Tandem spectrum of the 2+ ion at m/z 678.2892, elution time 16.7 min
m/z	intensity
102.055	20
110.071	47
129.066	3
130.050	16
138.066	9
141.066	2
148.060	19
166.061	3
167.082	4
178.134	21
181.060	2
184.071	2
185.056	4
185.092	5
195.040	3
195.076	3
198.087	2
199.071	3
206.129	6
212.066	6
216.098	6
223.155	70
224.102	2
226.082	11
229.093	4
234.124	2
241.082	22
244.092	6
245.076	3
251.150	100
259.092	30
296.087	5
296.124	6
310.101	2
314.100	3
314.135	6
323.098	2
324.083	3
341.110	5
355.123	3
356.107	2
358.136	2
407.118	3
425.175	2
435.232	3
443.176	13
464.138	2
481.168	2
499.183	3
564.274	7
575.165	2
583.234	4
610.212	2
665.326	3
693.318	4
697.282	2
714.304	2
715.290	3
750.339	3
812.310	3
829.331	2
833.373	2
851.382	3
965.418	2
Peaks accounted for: 148.060 -> y1 +E, 251.150 -> b2 +HL, 435.232 -> b4 +PS, 564.274 -> b5 +E, 693.318 -> b6 +E, 750.339 -> b7 +G, 851.382 -> b8 +T, 965.418 -> b9 +N, 130.050 -> y1-H2O, 259.092 -> y2-H2O, 833.373 -> b8-H2O, 223.155 -> a2, 665.326 -> a6, 167.082 -> PS-H2O internal, 185.092 -> PS internal, 198.087 -> TN-H2O internal, 216.098 -> TN internal, 226.082 -> NE-H2O internal, 229.093 -> NN internal, 244.092 -> NE internal, 296.124 -> PSE-H2O internal, 314.135 -> PSE internal, 358.136 -> NNE internal, 443.176 -> PSEE internal, 102.055 -> imm(E), 110.071 -> imm(H)
Rank 1: HLPSEEGTNNEE
Confidence in the match: very strong
Next best: none
Modifications: none | Formula: C54H82N16O25 | Precursor mass error: +0.1 ppm | Explained intensity: 72% | Backbone bonds with an ion: 8 of 11 | Protein match: Pullulanase (BG04_3719, A0A0B6AHV5) | Position in protein: 92-103 | Species: Priestia megaterium | Precursor neutral mass: 1354.564 Da | Residues whose order the peaks leave open: H1-L2, P3-S4, N10-E11

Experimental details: Sample origin: Priestia megaterium NBRC 15308 = ATCC 14581. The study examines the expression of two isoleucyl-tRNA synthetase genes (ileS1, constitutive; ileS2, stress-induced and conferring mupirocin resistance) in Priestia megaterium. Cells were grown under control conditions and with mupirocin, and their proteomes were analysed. Conditions of this sample: strain: NBRC 15308 (ATCC 14581). Proteins were digested with trypsin. Acquired on Q Exactive.